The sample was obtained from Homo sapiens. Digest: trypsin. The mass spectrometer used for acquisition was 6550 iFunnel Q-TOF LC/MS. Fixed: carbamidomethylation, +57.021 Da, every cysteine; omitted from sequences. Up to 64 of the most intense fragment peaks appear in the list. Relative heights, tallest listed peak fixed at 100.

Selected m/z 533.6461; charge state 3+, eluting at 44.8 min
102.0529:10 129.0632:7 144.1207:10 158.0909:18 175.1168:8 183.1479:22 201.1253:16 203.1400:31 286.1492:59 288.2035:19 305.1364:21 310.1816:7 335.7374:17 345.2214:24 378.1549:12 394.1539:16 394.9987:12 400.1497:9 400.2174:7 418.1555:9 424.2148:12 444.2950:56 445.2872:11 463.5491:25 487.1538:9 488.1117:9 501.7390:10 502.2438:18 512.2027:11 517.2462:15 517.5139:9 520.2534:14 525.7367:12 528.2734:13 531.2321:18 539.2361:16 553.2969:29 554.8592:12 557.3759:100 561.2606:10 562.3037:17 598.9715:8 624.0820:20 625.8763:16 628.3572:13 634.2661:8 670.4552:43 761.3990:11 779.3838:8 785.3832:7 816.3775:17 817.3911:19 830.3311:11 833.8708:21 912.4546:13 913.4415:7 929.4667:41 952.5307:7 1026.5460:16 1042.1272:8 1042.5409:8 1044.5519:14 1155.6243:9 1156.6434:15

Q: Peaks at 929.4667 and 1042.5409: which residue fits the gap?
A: The gap is 113.0742, which matches leucine or isoleucine (L/I), residue mass 113.0841.

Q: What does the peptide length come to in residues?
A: 14 amino acid residues.

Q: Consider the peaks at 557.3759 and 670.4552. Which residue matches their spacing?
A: That is a gap of 113.0793, so it matches leucine or isoleucine (L/I) (residue mass 113.0841).

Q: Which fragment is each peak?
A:
y1-NH3	158.09
y1	175.12
b2	286.15
y2	288.20
y6 2+	335.74
y3	345.22
int(NTSD)	418.16
y4	444.30
y5	557.38
y6	670.46
b7	816.38
b8-NH3	912.45
b8	929.47
b9	1042.54
b10	1155.62

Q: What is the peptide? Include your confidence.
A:
1. VWINTSDIILVGLR: 99%

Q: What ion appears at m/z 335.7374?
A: m/z: 335.7374 | Ion: y6 2+ | Description: the last 6 residues (ILVGLR), charge 2+

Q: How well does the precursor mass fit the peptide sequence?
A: Expected m/z 533.6470; deviation -1.7 ppm.